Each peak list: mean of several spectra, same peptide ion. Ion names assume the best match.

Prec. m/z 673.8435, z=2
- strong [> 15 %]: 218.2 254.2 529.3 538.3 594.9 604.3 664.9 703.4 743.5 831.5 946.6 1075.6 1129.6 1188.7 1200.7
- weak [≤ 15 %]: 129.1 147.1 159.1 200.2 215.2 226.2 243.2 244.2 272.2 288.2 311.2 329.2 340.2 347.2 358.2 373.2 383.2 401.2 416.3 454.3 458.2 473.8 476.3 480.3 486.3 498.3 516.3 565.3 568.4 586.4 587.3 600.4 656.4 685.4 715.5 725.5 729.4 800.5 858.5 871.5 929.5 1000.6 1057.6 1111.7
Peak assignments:
- 147.1: y1 +K
- 218.2: y2 +A
- 347.2: y3 +E
- 476.3: y4 +E
- 604.3: y5 +Q
- 703.4: y6 +V
- 831.5: y7 +K
- 416.3: y7^2
- 946.6: y8 +D
- 473.8: y8^2
- 1075.6: y9 +E
- 538.3: y9^2
- 1188.7: y10 +I
- 594.9: y10^2
- 159.1: b2 +GT
- 272.2: b3 +I
- 401.2: b4 +E
- 516.3: b5 +D
- 743.5: b7 +KV
- 871.5: b8 +Q
- 1000.6: b9 +E
- 1129.6: b10 +E
- 565.3: b10^2
- 1200.7: b11 +A
- 129.1: y1-18
- 200.2: y2-18
- 329.2: y3-18
- 458.2: y4-18
- 586.4: y5-18
- 685.4: y6-18
- 929.5: y8-17
- 1057.6: y9-18
- 529.3: y9-18^2
- 254.2: b3-18
- 383.2: b4-18
- 498.3: b5-18
- 725.5: b7-18
- 1111.7: b10-18
- 373.2: a4
- 715.5: a7
- 664.9: parent-18^2
Top hit: GTIEDKVQEEAK
Confidence: high
Calculated monoisotopic mass: 1345.6725 Da | Order not fixed by the main ion series: G1-T2

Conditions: Taxonomy: Rattus norvegicus. Method used for fragmentation: CID. Fragment tolerance: 0.5 m/z.